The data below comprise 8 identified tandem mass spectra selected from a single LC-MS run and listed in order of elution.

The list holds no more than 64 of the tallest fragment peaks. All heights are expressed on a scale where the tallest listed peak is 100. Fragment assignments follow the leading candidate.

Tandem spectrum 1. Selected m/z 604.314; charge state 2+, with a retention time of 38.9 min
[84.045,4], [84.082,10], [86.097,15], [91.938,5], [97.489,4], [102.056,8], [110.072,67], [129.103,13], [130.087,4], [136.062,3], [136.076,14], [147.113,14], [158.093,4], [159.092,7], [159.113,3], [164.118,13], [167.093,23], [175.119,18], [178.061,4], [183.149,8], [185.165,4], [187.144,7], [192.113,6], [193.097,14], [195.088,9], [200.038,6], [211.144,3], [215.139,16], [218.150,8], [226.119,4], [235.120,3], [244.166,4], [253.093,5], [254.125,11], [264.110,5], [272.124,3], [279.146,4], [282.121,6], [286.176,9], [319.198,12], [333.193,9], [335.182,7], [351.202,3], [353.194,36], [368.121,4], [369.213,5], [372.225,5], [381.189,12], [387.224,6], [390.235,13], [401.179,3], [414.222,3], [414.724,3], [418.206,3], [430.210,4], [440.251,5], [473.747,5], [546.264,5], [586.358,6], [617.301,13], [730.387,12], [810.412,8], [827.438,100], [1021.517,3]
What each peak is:
| m/z | ion |
|---|---|
| 84.045 | imm E-H2O |
| 86.097 | imm L/I |
| 102.056 | imm E |
| 110.072 | imm H |
| 158.093 | y1-NH3 |
| 159.113 | a2 |
| 167.093 | internal GH-CO |
| 175.119 | y1 |
| 183.149 | internal PL-CO |
| 195.088 | internal GH |
| 211.144 | internal PL |
| 226.119 | b3-H2O |
| 235.120 | internal HP |
| 264.110 | internal SGH-H2O |
| 282.121 | internal SGH |
| 353.194 | a4 |
| 381.189 | b4 |
| 401.179 | y3-NH3 |
| 414.222 | y7++ |
| 414.724 | y7++ iso1 |
| 418.206 | y3 |
| 473.747 | y8-H2O++ |
| 546.264 | y4 |
| 617.301 | y5 |
| 730.387 | y6 |
| 810.412 | y7-NH3 |
| 827.438 | y7 |
| 1021.517 | y9 |
Assignment: VSGHPLAQNER
Confidence: high
PTMs: none | Chemical formula: C50H82N18O17 | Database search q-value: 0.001 | Residues whose order the peaks leave open: V1-S2, G3-H4, N9-E10

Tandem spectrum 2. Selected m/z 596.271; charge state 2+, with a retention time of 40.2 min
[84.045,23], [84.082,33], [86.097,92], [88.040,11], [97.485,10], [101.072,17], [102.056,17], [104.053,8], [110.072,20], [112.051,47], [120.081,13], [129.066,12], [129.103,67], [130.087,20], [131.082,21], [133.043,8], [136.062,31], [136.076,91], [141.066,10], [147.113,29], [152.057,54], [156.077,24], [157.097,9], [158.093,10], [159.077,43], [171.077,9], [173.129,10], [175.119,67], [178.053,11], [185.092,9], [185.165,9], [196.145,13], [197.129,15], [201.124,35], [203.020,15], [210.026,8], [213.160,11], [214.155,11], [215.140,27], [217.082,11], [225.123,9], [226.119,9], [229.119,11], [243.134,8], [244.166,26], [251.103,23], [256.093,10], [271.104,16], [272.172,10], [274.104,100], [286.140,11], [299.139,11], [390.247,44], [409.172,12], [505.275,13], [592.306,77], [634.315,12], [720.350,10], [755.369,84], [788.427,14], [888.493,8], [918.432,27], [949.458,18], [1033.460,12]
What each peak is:
| m/z | ion |
|---|---|
| 84.082 | imm K-NH3 |
| 88.040 | imm D |
| 131.082 | a2 |
| 136.076 | imm Y |
| 141.066 | b2-H2O |
| 158.093 | y1-NH3 |
| 159.077 | b2 |
| 175.119 | y1 |
| 256.093 | b3-H2O |
| 274.104 | b3 |
| 390.247 | y3 |
| 505.275 | y4 |
| 592.306 | y5 |
| 755.369 | y6 |
| 918.432 | y7 |
| 1033.460 | y8 |
Assignment: TGDYYSDSKR
Confidence: high
PTMs: none | Chemical formula: C50H74N14O20 | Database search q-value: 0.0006 | Residues whose order the peaks leave open: T1-G2, S8-K9

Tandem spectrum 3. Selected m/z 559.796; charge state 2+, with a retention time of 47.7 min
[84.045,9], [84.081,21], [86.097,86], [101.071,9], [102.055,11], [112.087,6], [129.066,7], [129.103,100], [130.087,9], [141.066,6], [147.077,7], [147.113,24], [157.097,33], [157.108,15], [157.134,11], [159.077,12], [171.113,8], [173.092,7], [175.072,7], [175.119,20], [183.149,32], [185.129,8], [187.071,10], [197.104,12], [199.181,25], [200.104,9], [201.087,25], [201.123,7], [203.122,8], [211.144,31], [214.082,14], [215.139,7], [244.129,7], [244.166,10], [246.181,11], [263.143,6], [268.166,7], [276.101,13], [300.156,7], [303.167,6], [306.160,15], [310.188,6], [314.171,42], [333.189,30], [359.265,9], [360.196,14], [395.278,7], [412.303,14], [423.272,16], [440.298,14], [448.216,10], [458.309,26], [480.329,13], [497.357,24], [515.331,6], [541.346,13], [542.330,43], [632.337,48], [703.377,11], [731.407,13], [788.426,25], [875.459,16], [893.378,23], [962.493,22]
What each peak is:
| m/z | ion |
|---|---|
| 86.097 | imm L/I |
| 112.087 | imm R-NH3 |
| 129.103 | a2 |
| 157.097 | b2 |
| 157.108 | y1-H2O |
| 175.119 | y1 |
| 244.129 | b3 |
| 300.156 | internal ALD |
| 333.189 | y3 |
| 448.216 | y4 |
| 632.337 | y6 |
| 731.407 | y7 |
| 788.426 | y8 |
| 875.459 | y9 |
| 962.493 | y10 |
Assignment: GVSSGVALDSAR
Confidence: high
PTMs: none | Chemical formula: C45H79N15O18 | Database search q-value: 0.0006 | Residues whose order the peaks leave open: G1-V2, A7-L8, S10-A11

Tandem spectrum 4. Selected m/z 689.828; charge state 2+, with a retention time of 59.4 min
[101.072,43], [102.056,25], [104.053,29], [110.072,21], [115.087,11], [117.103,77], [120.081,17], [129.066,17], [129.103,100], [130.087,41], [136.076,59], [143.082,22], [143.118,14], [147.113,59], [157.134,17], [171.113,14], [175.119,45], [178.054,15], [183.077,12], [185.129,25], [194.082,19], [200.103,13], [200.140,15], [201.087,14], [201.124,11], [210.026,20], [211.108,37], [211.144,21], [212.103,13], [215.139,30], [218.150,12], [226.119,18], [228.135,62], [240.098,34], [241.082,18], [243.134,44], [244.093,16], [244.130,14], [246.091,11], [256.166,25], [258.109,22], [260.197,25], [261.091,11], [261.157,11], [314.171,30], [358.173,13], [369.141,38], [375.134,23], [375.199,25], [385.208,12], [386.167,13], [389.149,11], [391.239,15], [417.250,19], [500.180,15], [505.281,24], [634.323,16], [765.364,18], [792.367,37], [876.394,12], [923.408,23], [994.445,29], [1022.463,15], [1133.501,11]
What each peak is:
| m/z | ion |
|---|---|
| 102.056 | imm E |
| 104.053 | imm M |
| 115.087 | a2 |
| 129.103 | y1-H2O |
| 130.087 | y1-NH3 |
| 143.082 | b2 |
| 147.113 | y1 |
| 244.130 | y2-NH3 |
| 256.166 | b3 |
| 261.157 | y2 |
| 314.171 | internal ALE |
| 358.173 | y3-NH3 |
| 375.199 | y3 |
| 385.208 | b4 |
| 389.149 | internal EAMG |
| 792.367 | y7 |
| 923.408 | y8 |
| 994.445 | y9 |
Assignment: AALEAMGSC(+57.02)LNNK
Confidence: high
PTMs: carbamidomethylation on C9 | Chemical formula: C55H95N17O20S2 | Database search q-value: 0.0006 | Residues whose order the peaks leave open: G7-L10

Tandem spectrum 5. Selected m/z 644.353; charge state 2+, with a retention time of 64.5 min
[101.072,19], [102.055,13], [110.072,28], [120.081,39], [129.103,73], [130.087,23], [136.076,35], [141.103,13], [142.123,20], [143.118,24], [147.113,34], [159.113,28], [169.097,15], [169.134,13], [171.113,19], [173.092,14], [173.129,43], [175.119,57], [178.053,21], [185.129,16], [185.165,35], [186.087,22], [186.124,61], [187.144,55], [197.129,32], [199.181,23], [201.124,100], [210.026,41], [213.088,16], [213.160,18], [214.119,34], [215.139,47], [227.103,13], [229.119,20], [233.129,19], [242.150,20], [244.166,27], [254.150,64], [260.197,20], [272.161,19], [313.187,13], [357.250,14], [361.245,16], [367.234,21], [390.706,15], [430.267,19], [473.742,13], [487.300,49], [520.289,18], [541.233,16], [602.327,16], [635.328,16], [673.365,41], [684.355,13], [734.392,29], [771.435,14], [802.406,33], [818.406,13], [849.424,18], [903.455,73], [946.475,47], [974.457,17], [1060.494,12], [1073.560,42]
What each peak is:
| m/z | ion |
|---|---|
| 101.072 | imm Q |
| 102.055 | imm E |
| 175.119 | y1 |
| 187.144 | a2 |
| 197.129 | b2-H2O |
| 215.139 | b2 |
| 244.166 | a3 |
| 254.150 | b3-H2O |
| 272.161 | b3 |
| 313.187 | internal LQA |
| 367.234 | b4-H2O |
| 487.300 | y4 |
| 602.327 | y5 |
| 673.365 | y6 |
| 802.406 | y7 |
| 903.455 | y8 |
| 1073.560 | y10 |
Assignment: LTGLTEADLQAR
Confidence: high
PTMs: none | Chemical formula: C54H94N16O20 | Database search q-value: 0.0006 | Residues whose order the peaks leave open: L1-T2, L9-A11

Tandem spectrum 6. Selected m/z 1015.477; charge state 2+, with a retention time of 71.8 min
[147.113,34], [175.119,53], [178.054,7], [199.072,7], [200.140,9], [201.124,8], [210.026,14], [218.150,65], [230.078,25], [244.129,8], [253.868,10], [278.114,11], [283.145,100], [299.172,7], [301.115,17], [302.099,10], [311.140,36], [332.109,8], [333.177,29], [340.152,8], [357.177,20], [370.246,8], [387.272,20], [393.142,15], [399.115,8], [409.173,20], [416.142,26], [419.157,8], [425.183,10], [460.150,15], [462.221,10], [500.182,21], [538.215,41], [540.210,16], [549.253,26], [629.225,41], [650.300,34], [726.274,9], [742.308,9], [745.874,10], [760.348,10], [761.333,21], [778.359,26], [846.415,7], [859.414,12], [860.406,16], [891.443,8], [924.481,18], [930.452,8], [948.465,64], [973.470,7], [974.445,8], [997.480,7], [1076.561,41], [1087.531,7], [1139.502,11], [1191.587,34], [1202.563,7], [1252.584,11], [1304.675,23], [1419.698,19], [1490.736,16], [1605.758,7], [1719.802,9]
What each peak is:
| m/z | ion |
|---|---|
| 147.113 | y1 |
| 200.140 | y2-H2O |
| 201.124 | y2-NH3 |
| 218.150 | y2 |
| 230.078 | internal ND |
| 244.129 | internal DK |
| 278.114 | internal YN |
| 283.145 | a2 |
| 299.172 | internal GIQ |
| 301.115 | internal NDA |
| 302.099 | internal DAD |
| 311.140 | b2 |
| 332.109 | internal SED |
| 333.177 | y3 |
| 393.142 | internal YND |
| 416.142 | internal NDAD |
| 425.183 | b3 |
| 462.221 | y4 |
| 540.210 | b4 |
| 549.253 | y5 |
| 650.300 | y6 |
| 726.274 | b6 |
| 745.874 | y14++ |
| 760.348 | y7-H2O |
| 761.333 | y7-NH3 |
| 778.359 | y7 |
| 860.406 | y16++ |
| 891.443 | y8 |
| 930.452 | y9-H2O |
| 948.465 | y9 |
| 1076.561 | y10 |
| 1139.502 | b10 |
| 1191.587 | y11 |
| 1252.584 | b11 |
| 1304.675 | y12 |
| 1419.698 | y13 |
| 1490.736 | y14 |
| 1605.758 | y15 |
| 1719.802 | y16 |
Assignment: FYNDADLDKGIQTSEDAK
Confidence: high
PTMs: none | Chemical formula: C87H132N22O34 | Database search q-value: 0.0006 | Residues whose order the peaks leave open: F1-Y2

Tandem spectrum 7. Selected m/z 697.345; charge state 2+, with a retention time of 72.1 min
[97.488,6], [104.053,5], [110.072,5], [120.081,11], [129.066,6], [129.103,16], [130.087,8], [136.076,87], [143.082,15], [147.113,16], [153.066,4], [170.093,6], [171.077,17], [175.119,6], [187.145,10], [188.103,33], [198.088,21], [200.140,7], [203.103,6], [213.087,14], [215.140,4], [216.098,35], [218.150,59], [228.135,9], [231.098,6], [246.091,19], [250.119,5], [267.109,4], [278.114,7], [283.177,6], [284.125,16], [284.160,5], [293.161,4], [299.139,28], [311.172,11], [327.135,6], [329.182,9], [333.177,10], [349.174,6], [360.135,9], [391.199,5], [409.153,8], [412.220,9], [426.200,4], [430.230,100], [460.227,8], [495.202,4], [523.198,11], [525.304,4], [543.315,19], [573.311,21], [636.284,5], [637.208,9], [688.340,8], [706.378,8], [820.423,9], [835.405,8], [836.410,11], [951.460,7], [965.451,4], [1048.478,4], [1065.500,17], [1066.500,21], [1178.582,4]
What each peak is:
| m/z | ion |
|---|---|
| 104.053 | imm M |
| 129.103 | y1-H2O |
| 130.087 | y1-NH3 |
| 136.076 | imm Y |
| 147.113 | y1 |
| 187.145 | internal TL-CO |
| 188.103 | a2 |
| 198.088 | b2-H2O |
| 200.140 | y2-H2O |
| 213.087 | internal PD |
| 215.140 | internal TL |
| 216.098 | b2 |
| 218.150 | y2 |
| 228.135 | internal LN |
| 246.091 | internal NM |
| 250.119 | internal NY-CO |
| 278.114 | internal NY |
| 284.125 | internal PDA |
| 311.172 | b3-H2O |
| 329.182 | b3 |
| 333.177 | y3 |
| 360.135 | internal NMN |
| 391.199 | internal NYL |
| 409.153 | internal MNY |
| 412.220 | y4-H2O |
| 426.200 | b4-NH3 |
| 430.230 | y4 |
| 460.227 | internal TLNM |
| 523.198 | internal NMNY |
| 525.304 | y5-H2O |
| 543.315 | y5 |
| 688.340 | prec-H2O++ |
| 706.378 | y6 |
| 820.423 | y7 |
| 951.460 | y8 |
| 1048.478 | y9-NH3 |
| 1065.500 | y9 |
| 1066.500 | y9 iso1 |
| 1178.582 | y10 |
Assignment: NTLNMNYLPDAK
Confidence: high
PTMs: none | Chemical formula: C60H96N16O20S | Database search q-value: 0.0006 | Residues whose order the peaks leave open: N1-T2

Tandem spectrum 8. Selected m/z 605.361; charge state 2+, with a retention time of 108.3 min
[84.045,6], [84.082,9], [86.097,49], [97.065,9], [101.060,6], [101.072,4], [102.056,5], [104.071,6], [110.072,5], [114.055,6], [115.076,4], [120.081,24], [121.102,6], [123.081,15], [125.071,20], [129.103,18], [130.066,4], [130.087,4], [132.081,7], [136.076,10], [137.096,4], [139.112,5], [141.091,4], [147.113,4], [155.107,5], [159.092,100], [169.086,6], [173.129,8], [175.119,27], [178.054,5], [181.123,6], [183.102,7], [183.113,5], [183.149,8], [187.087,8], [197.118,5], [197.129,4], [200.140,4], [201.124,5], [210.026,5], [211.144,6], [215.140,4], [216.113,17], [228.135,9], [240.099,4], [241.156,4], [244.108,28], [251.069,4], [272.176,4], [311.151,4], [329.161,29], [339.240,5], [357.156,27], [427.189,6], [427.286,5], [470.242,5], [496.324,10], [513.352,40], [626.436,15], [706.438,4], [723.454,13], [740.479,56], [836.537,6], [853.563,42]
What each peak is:
| m/z | ion |
|---|---|
| 84.082 | imm K-NH3 |
| 86.097 | imm L/I |
| 114.055 | b1 |
| 159.092 | imm W |
| 175.119 | y1 |
| 183.149 | internal IP-CO |
| 200.140 | internal IN-CO |
| 211.144 | internal IP |
| 216.113 | internal GW-CO |
| 228.135 | internal IN |
| 244.108 | internal GW |
| 329.161 | a3 |
| 339.240 | internal PLK |
| 357.156 | b3 |
| 427.286 | y7++ |
| 470.242 | b4 |
| 496.324 | y4-NH3 |
| 513.352 | y4 |
| 626.436 | y5 |
| 723.454 | y6-NH3 |
| 740.479 | y6 |
| 836.537 | y7-NH3 |
| 853.563 | y7 |
Assignment: (+42.01)-AGWINIPLKR
Confidence: high
PTMs: acetylation on the N-terminus | Chemical formula: C57H92N16O13 | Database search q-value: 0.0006 | Residues whose order the peaks leave open: G2-W3, P7-K9

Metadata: Proteins were digested with trypsin. Precursors were fragmented using HCD; instrument: Q Exactive.